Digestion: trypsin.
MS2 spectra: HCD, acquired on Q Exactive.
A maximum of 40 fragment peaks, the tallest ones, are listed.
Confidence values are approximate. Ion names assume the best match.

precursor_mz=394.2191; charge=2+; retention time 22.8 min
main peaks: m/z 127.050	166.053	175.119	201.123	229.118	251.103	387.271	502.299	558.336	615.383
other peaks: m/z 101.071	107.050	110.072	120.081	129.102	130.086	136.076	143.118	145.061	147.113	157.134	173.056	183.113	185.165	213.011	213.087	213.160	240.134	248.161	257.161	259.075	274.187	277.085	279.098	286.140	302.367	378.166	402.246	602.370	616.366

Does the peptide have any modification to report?
No.

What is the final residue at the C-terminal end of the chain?
That is arginine (R).

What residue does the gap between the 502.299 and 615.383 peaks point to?
For a gap of 113.084, the match is leucine or isoleucine (L/I), with residue mass 113.084.

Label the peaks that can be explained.
* 145.061 = a2
* 173.056 = b2
* 175.119 = y1
* 257.161 = y2-NH3
* 274.187 = y2
* 286.140 = b3
* 387.271 = y3
* 502.299 = y4
* 615.383 = y5

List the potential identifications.
GDLDLVR, probability 99%

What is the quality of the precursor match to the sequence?
The m/z should be 394.2191 in theory, so the error is +0.1 ppm.